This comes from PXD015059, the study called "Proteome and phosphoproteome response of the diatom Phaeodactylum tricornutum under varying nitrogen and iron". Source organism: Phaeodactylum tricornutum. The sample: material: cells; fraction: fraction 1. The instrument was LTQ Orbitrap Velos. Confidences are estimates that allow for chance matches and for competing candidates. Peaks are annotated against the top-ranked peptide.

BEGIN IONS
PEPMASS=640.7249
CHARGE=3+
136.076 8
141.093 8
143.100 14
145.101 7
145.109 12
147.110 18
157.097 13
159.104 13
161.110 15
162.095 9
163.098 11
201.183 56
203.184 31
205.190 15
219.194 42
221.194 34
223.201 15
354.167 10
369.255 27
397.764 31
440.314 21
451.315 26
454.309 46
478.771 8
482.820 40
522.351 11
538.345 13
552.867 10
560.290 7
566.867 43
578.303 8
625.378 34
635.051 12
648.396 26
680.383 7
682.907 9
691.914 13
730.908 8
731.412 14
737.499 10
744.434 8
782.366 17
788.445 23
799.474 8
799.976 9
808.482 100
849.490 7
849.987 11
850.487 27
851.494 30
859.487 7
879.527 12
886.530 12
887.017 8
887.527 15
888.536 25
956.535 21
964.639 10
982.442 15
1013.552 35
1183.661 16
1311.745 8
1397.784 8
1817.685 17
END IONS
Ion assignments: y1+ +K(+304.21) (451.315); y2+ +S (538.345); y3+ +S (625.378); y4+ +Y (788.445); y5+ +A (859.487); y6+ +P (956.535); y6++ (478.771); y7+ +G (1013.552); y9+ +GI (1183.661); b1+ +(+304.21)-K(+304.21) (737.499); b1++ (369.255); b2++ +G (397.764); b3++ +I (454.309); b4+ +G (964.639); b4++ (482.820); b6++ +PA (566.867); b7++ +Y (648.396); b8++ +S (691.914); b5-H2O++ (522.351); b8-H2O++ (682.907); p-NH3+++ (635.051); immonium Y (136.076)
Candidate: (+304.21)-K(+304.21)GIGPAYSSK(+304.21) 99%
Calculated monoisotopic mass: 1919.1608 Da
Precursor error: -4.1 ppm
Matched intensity: 39%
Observed mass: 1919.153 Da
Order taken from the database: none